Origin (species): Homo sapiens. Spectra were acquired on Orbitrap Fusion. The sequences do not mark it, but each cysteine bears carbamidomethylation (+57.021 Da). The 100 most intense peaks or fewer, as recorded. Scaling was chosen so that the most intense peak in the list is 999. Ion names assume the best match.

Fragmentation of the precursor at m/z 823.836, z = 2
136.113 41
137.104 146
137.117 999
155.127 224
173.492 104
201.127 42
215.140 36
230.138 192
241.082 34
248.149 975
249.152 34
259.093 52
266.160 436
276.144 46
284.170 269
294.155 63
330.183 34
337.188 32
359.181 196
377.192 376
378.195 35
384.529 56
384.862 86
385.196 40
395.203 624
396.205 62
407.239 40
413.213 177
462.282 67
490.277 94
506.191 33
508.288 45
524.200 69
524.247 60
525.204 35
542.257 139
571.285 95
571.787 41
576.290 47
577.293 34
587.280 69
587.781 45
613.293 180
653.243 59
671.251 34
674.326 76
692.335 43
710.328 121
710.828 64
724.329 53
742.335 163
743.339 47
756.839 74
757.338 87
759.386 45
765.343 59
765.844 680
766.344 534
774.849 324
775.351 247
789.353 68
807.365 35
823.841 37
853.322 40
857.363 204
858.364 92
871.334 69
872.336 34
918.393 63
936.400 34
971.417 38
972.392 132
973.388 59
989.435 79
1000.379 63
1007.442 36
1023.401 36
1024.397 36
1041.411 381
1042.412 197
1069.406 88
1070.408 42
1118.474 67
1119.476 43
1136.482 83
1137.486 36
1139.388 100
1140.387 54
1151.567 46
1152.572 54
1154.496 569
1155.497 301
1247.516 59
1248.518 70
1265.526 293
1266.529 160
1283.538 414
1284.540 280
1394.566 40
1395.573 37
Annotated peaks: y1 at 155.127 | y2 at 284.170 | y3 at 413.213 | y4 at 542.257 | y5 at 613.293 | y6 at 742.335 | y7 at 857.363 | y8 at 972.392 | y9 at 1139.388 | b2 at 266.160 | b3 at 395.203 | b4 at 508.288 | y1-H2O at 137.117 | y4-H2O at 524.247 | y6-H2O at 724.329 | y9-H3PO4 at 1041.411 | y10-H3PO4 at 1154.496 | y11-H3PO4 at 1283.538 | y12-H3PO4 2+ at 710.328 | b2-H2O at 248.149 | b3-H2O at 377.192 | b4-H2O at 490.277 | b6-H3PO4 at 692.335 | b7-H3PO4 at 807.365 | b8-H3PO4 at 936.400 | b9-H3PO4 at 1007.442 | b10-H3PO4 at 1136.482 | b11-H3PO4 at 1265.526 | b12-H3PO4 at 1394.566 | precursor-H3PO4 2+ at 774.849 | precursor 2+ at 823.841 | int EE-H2O at 241.082 | int EE at 259.093 | b2-H2O iso1 at 249.152 | b3-H2O iso1 at 378.195 | b3 iso1 at 396.205 | y12-H3PO4 2+ iso1 at 710.828 | y6 iso1 at 743.339 | precursor-H3PO4 2+ iso1 at 775.351 | y7 iso1 at 858.364 | y8 iso1 at 973.388 | y9-H3PO4 iso1 at 1042.412 | b10-H3PO4 iso1 at 1137.486 | y9 iso1 at 1140.387 | y10-H3PO4 iso1 at 1155.497 | b11-H3PO4 iso1 at 1266.529 | y11-H3PO4 iso1 at 1284.540 | b12-H3PO4 iso1 at 1395.573
Sequence: EK[+8.0142]EIS[+79.9663]DDEAEEEK[+8.0142] (confident)
Modified residues: a heavy SILAC label on K2, phosphorylation on S5 and a heavy SILAC label on K13 | Intensity explained: 69% | Bonds covered: 11 of 12 | Protein match: Heat shock protein HSP 90-beta (HSP90AB1, P08238) | Protein positions: 222-234 | Species: Homo sapiens | Neutral mass: 1645.657 Da